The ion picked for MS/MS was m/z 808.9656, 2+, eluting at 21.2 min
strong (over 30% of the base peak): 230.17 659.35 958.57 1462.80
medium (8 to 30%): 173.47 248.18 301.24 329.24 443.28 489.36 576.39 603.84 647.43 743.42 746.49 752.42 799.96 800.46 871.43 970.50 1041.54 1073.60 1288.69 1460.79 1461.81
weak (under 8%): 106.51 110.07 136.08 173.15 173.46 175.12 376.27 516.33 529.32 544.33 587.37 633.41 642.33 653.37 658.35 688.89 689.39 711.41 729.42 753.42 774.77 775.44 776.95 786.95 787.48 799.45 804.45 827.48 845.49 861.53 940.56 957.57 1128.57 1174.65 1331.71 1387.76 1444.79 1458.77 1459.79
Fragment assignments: 489.36 y2 +K(tmt)L, 576.39 y3 +S, 647.43 y4 +A, 746.49 y5 +V, 861.53 y6 +D, 958.57 y7 +P, 1073.60 y8 +D, 1174.65 y9 +T, 1288.69 y10 +N, 329.24 b1 +(tmt)-V, 443.28 b2 +N, 544.33 b3 +T, 659.35 b4 +D, 871.43 b6 +PD, 970.50 b7 +V, 1041.54 b8 +A, 1128.57 b9 +S, 743.42 b10++ +K(tmt), 940.56 y7-H2O, 642.33 b4-NH3, 301.24 a1, 516.33 a3, 799.96 p-H2O++, 800.46 p-NH3++, 827.48 internal PDVASK(tmt), 230.17 intact tag
Possible identities:
- (tmt)-VNTDPDVASK(tmt)L [very high]
Molecular formula: C65[13C]8H123N15[15N]2O23; Explained intensity: 66%; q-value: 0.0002; Taxon: Chaetomium thermophilum; Observed mass: 1615.917 Da

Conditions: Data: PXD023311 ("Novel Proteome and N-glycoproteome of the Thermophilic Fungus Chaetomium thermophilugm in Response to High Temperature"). Sample species: Thermochaetoides thermophila. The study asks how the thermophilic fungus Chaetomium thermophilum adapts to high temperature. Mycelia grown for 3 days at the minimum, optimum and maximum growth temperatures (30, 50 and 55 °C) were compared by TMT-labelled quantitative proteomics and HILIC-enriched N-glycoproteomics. Sample details: strain: CGMCC 3.17990; material: mycelium; medium: CCM medium; time: 3 days growth; temperature: 30, 50 and 55 °C mixed in one TMT set; fraction: 14. Peptides were produced with trypsin as the protease. Spectra were recorded on Q Exactive Plus using HCD fragmentation.